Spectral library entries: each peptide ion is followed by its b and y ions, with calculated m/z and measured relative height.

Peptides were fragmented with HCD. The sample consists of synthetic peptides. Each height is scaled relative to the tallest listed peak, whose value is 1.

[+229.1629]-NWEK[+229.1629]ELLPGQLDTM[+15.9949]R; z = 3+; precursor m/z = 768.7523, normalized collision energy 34
  175.1190 (0.17) (y1)
  344.2131 (0.13) (b1)
  423.2020 (0.17) (y3)
  467.2266 (0.07) (y8(2+))
  508.8001 (0.07) (b4(2+))
  530.2924 (0.03) (b2)
  573.3214 (0.53) (b5(2+))
  629.8635 (0.80) (b6(2+))
  659.3350 (0.07) (b3)
  686.4055 (1.00) (b7(2+))
  763.4426 (0.13) (b9(2+))
  827.4719 (0.10) (b10(2+))
  933.4459 (0.13) (y8)
  941.5273 (0.17) (b12(2+))
  1258.7196 (0.03) (b6)
  1371.8037 (0.07) (b7)

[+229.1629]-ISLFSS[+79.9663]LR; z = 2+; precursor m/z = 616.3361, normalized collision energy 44
  175.1190 (1.00) (y1)
  288.2030 (0.40) (y2)
  343.2543 (0.53) (b1)
  430.2863 (0.75) (b2)
  543.3704 (0.99) (b3)
  690.4388 (0.54) (b4)
  777.4708 (0.03) (b5)

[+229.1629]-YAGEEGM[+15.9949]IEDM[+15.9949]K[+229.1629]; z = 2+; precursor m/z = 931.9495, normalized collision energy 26
  376.2757 (0.14) (y1)
  393.2336 (0.43) (b1)
  464.2707 (0.43) (b2)
  523.3112 (1.00) (y2)
  638.3381 (0.14) (y3)
  650.3347 (0.29) (b4)
  779.3773 (0.43) (b5)
  1084.5216 (0.14) (y7)
  1225.5608 (0.14) (b9)
  1340.5878 (0.71) (b10)
  1470.6654 (0.14) (y11)

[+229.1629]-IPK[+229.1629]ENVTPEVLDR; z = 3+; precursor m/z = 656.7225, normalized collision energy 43
  175.1190 (1.00) (y1)
  290.1459 (0.06) (y2)
  343.2543 (0.57) (b1)
  364.7005 (0.03) (y6(2+))
  399.2861 (0.06) (b3(2+))
  403.2299 (0.07) (y3)
  463.8074 (0.11) (b4(2+))
  502.2984 (0.24) (y4)
  520.8289 (0.39) (b5(2+))
  570.3631 (0.16) (b6(2+))
  620.8869 (0.22) (b7(2+))
  631.3409 (0.05) (y5)
  728.3937 (0.31) (y6)
  733.9346 (0.11) (b9(2+))
  764.9302 (0.04) (y11(2+))
  783.4688 (0.02) (b10(2+))
  813.4567 (0.38) (y12(2+))
  829.4414 (0.11) (y7)
  897.5243 (0.02) (b12(2+))
  928.5098 (0.05) (y8)
  1042.5527 (0.10) (y9)
  1171.5953 (0.06) (y10)

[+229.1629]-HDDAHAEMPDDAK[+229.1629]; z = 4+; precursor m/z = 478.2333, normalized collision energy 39
  184.1182 (0.02) (b1(2+))
  224.1601 (0.02) (y2(2+))
  241.6317 (0.03) (b2(2+))
  269.1312 (0.02) (b5(3+))
  292.8102 (0.01) (b6(3+))
  299.1451 (0.01) (b3(2+))
  334.6637 (0.02) (b4(2+))
  335.8244 (0.08) (b7(3+))
  367.2291 (0.10) (b1)
  376.2757 (0.98) (y1)
  387.7134 (0.02) (y5(2+))
  403.1931 (0.73) (b5(2+))
  438.7117 (0.48) (b6(2+))
  447.3128 (0.35) (y2)
  482.2561 (0.08) (b2)
  503.2330 (1.00) (b7(2+))
  562.3398 (0.20) (y3)
  568.7532 (0.13) (b8(2+))
  597.2830 (0.22) (b3)
  668.3201 (0.23) (b4)
  674.7931 (0.02) (b10(2+))
  677.3668 (0.07) (y4)
  732.3066 (0.01) (b11(2+))
  774.4195 (0.01) (y5)
  805.3790 (0.05) (b5)
  1005.4587 (0.02) (b7)

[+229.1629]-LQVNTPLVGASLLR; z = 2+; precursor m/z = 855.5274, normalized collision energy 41
  175.1190 (0.71) (y1)
  288.2030 (0.08) (y2)
  343.2543 (0.90) (b1)
  401.2871 (0.07) (y3)
  471.3128 (1.00) (b2)
  488.3191 (0.07) (y4)
  559.3562 (0.05) (y5)
  570.3813 (0.26) (b3)
  616.3777 (0.15) (y6)
  620.3746 (0.03) (y12(2+))
  684.4242 (0.37) (b4)
  715.4461 (0.08) (y7)
  785.4719 (0.32) (b5)
  828.5302 (0.03) (y8)
  882.5247 (0.01) (b6)
  925.5829 (0.31) (y9)
  995.6087 (0.14) (b7)
  1026.6306 (0.07) (y10)
  1094.6771 (0.04) (b8)
  1140.6736 (0.17) (y11)
  1151.6986 (0.03) (b9)
  1222.7357 (0.03) (b10)
  1239.7419 (0.13) (y12)
  1309.7677 (0.02) (b11)
  1367.8005 (0.13) (y13)
  1535.9358 (0.04) (b13)

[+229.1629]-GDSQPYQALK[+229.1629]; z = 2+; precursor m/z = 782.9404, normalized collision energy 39
  287.1917 (0.11) (b1)
  376.2757 (0.81) (y1)
  402.2186 (0.79) (b2)
  489.2506 (0.39) (b3)
  489.3598 (0.35) (y2)
  560.3969 (0.45) (y3)
  617.3092 (1.00) (b4)
  688.4555 (0.18) (y4)
  714.3620 (0.08) (b5)
  851.5188 (0.09) (y5)
  877.4253 (0.16) (b6)
  948.5716 (0.61) (y6)
  1005.4839 (0.26) (b7)
  1076.5210 (0.17) (b8)
  1163.6622 (0.08) (y8)
  1189.6051 (0.08) (b9)

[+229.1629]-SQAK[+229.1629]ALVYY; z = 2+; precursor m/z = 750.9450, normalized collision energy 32
  317.2022 (0.04) (b1)
  345.1445 (0.04) (y2)
  437.2816 (0.08) (b4(2+))
  445.2608 (0.04) (b2)
  472.8001 (0.26) (b5(2+))
  516.2979 (0.03) (b3)
  529.3422 (0.81) (b6(2+))
  578.8763 (1.00) (b7(2+))
  660.4080 (0.42) (b8(2+))
  873.5558 (0.03) (b4)
  944.5930 (0.03) (b5)
  985.5920 (0.02) (y6)
  1056.6292 (0.03) (y7)
  1057.6770 (0.05) (b6)
  1156.7454 (0.04) (b7)
  1184.6876 (0.02) (y8)

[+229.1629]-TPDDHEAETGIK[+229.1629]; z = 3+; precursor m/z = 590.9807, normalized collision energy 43
  331.2179 (0.23) (b1)
  376.2757 (0.34) (y1)
  398.1954 (0.30) (b5(2+))
  462.7166 (0.23) (b6(2+))
  489.3598 (0.07) (y2)
  498.2352 (0.06) (b7(2+))
  543.2976 (0.21) (b3)
  546.3813 (0.20) (y3)
  647.4290 (0.16) (y4)
  658.3245 (1.00) (b4)
  776.4716 (0.06) (y5)
  795.3834 (0.04) (b5)
  847.5087 (0.09) (y6)
  976.5513 (0.03) (y7)

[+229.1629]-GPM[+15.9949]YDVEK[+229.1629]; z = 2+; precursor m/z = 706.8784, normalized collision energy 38
  287.1917 (0.64) (b1)
  376.2757 (0.72) (y1)
  384.2444 (0.06) (b2)
  505.3183 (0.36) (y2)
  531.2798 (0.05) (b3)
  563.7863 (0.05) (y7(2+))
  604.3867 (1.00) (y3)
  694.3431 (0.04) (b4)
  719.4137 (0.26) (y4)
  809.3701 (0.14) (b5)
  882.4770 (0.19) (y5)
  908.4385 (0.07) (b6)
  1037.4811 (0.05) (b7)
  1126.5652 (0.03) (y7)

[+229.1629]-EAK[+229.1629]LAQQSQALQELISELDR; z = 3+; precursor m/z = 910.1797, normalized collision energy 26
  175.1190 (0.76) (y1)
  290.1459 (0.09) (y2)
  359.2128 (0.11) (b1)
  403.2299 (0.27) (y3)
  430.2499 (0.05) (b2)
  450.7996 (0.14) (b4(2+))
  486.3181 (0.28) (b5(2+))
  532.2725 (0.12) (y4)
  550.3474 (0.35) (b6(2+))
  614.3767 (0.69) (b7(2+))
  619.3046 (0.56) (y5)
  657.8927 (0.46) (b8(2+))
  721.9220 (0.76) (b9(2+))
  732.3887 (0.33) (y6)
  757.4406 (1.00) (b10(2+))
  813.9826 (0.99) (b11(2+))
  845.4727 (0.28) (y7)
  878.0119 (0.63) (b12(2+))
  942.5332 (0.52) (b13(2+))
  971.6290 (0.07) (b5)
  974.5153 (0.30) (y8)
  999.0752 (0.39) (b14(2+))
  1055.6173 (0.28) (b15(2+))
  1099.1333 (0.07) (b16(2+))
  1099.6876 (0.10) (b6)
  1102.5739 (0.33) (y9)
  1215.6580 (0.17) (y10)
  1277.7101 (0.27) (b19(2+))
  1286.6951 (0.40) (y11)
  1414.7537 (0.07) (y12)

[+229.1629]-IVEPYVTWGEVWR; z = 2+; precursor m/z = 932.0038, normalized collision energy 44
  175.1190 (0.39) (y1)
  343.2543 (1.00) (b1)
  361.1983 (0.14) (y2)
  442.3227 (0.43) (b2)
  460.2667 (0.18) (y3)
  571.3653 (0.45) (b3)
  589.3093 (0.02) (y4)
  646.3307 (0.08) (y5)
  668.4180 (0.06) (b4)
  831.4814 (0.16) (b5)
  832.4100 (0.06) (y6)
  930.5498 (0.07) (b6)
  933.4577 (0.06) (y7)
  1031.5974 (0.04) (b7)
  1032.5261 (0.04) (y8)
  1195.5895 (0.02) (y9)
  1292.6422 (0.17) (y10)
  1421.6848 (0.02) (y11)
  1520.7533 (0.03) (y12)

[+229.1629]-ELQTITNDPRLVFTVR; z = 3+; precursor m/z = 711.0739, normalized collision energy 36
  175.1190 (0.08) (y1)
  359.2128 (0.05) (b1)
  472.2969 (0.06) (b2)
  494.3085 (1.00) (y8(2+))
  522.3035 (0.02) (y4)
  600.3555 (0.06) (b3)
  621.3719 (0.02) (y5)
  701.4031 (0.05) (b4)
  734.4559 (0.04) (y6)
  814.4872 (0.03) (b5)
  915.5349 (0.01) (b6)
  987.6098 (0.01) (y8)
  1144.6047 (0.09) (b8)

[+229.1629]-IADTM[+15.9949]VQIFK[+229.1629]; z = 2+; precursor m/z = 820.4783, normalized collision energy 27
  343.2543 (0.55) (b1)
  376.2757 (0.46) (y1)
  414.2914 (0.25) (b2)
  523.3442 (0.46) (y2)
  529.3184 (1.00) (b3)
  630.3660 (0.14) (b4)
  636.4282 (0.19) (y3)
  764.4868 (0.29) (y4)
  777.4014 (0.14) (b5)
  863.5552 (0.14) (y5)
  876.4698 (0.17) (b6)
  1004.5284 (0.13) (b7)
  1010.5906 (0.05) (y6)
  1111.6383 (0.33) (y7)
  1117.6124 (0.13) (b8)
  1226.6653 (0.11) (y8)
  1264.6809 (0.10) (b9)
  1297.7024 (0.15) (y9)